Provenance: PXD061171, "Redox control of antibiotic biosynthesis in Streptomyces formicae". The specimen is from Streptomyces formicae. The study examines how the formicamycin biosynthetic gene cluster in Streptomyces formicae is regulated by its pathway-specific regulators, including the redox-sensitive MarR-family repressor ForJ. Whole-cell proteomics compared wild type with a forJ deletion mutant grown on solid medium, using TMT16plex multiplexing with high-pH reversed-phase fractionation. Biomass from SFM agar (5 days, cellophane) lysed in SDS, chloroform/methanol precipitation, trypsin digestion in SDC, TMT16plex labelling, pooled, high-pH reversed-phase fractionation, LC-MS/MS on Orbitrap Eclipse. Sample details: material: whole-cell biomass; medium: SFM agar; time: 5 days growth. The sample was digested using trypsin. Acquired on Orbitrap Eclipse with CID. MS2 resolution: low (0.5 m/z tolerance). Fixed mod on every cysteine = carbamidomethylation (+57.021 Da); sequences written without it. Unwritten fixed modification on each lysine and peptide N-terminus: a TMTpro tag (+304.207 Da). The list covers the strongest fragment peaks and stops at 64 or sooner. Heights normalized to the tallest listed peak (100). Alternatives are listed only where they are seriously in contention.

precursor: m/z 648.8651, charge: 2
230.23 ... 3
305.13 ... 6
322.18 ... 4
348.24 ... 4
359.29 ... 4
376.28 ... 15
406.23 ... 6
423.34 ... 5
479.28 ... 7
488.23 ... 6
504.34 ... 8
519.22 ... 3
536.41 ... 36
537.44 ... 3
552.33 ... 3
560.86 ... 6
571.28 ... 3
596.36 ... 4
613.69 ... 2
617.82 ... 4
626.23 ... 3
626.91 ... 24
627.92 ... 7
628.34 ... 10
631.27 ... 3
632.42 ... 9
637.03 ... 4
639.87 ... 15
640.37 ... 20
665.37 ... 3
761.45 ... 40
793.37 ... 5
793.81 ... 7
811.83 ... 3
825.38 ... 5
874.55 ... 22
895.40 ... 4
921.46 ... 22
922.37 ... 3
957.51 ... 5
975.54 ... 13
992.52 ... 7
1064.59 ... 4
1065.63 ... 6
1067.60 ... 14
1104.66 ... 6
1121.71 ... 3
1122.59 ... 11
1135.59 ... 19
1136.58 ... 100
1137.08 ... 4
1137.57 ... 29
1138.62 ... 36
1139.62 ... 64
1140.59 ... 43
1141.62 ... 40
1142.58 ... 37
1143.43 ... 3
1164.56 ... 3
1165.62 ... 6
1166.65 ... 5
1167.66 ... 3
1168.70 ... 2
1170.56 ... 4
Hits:
  AQQEITFR | firm, 99%
Mods: only the fixed ones; Calculated mass: 1295.7158 Da; Mass error: -0.1 ppm; Bonds covered: 7 of 7; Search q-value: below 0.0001; From protein: Citramalate synthase (KY5_5702, A0A291QG03); Organism: Streptomyces formicae; Neutral mass: 1295.716 Da
Assigned peaks: 305.13: y2-NH3, 322.18: y2, 348.24: a1, 376.28: b1, 406.23: y3-NH3, 423.34: y3, 504.34: b2, 536.41: y4, 537.44: y4 M+1, 632.42: b3, 639.87: precursor-H2O^2+, 665.37: y5, 761.45: b4, 793.37: y6, 874.55: b5, 921.46: y7, 922.37: y7 M+1, 957.51: b6-H2O, 975.54: b6, 1104.66: b7-H2O, 1122.59: b7